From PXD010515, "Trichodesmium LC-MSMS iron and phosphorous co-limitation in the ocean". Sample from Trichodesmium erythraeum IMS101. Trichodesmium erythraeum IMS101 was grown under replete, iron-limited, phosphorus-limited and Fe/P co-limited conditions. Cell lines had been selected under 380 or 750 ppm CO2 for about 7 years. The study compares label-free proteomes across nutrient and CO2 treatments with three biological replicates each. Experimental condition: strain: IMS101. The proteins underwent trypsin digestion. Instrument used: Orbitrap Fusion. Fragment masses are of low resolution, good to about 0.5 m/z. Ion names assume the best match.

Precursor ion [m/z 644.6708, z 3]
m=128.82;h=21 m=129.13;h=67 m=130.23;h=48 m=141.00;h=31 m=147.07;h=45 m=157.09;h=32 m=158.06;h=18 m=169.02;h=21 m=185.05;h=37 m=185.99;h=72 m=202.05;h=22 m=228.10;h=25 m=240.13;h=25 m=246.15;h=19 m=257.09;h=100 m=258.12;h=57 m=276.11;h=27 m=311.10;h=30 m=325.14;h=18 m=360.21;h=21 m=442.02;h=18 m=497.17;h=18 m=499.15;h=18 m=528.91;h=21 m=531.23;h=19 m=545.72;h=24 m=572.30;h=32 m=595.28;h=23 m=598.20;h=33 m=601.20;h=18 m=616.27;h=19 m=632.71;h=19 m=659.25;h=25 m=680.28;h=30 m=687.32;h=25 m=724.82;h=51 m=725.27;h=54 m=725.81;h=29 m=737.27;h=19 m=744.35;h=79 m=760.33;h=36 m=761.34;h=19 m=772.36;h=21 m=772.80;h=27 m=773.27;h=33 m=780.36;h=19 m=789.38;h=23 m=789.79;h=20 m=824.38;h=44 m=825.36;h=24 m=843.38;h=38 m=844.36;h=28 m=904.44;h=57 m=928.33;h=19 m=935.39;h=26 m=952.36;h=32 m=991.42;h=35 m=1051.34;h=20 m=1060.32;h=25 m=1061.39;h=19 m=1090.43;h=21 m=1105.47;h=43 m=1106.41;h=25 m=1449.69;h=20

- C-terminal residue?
  Lysine, symbol K.

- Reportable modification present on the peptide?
  None to report.

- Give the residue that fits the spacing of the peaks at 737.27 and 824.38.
  The spacing comes out at 87.11. That corresponds to serine (S), residue mass 87.03.

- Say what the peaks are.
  {"y1 +K": 147.07, "y2 +E": 276.11, "y6": 737.27, "y7 +S": 824.38, "y8 +Q": 952.36, "y12++": 725.27, "y13++ +K": 789.38, "b2 +AN": 185.99, "b3 +A": 257.09, "b7": 680.28, "b8 +Y": 843.38, "b11++ +HQS": 598.20, "b14++ +SFN": 772.80, "y8-NH3": 935.39, "b2-NH3": 169.02, "b12-H2O++": 632.71, "b3++ or y1-H2O": 129.13, "y9++ or b10-H2O++": 545.72, "y13-NH3++ or y13-H2O++": 780.36, "y7 M+1": 825.36}

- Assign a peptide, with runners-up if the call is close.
  ANAVKPVYHQSSFNIEK
Match confidence: 99%

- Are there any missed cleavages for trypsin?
  No missed cleavages.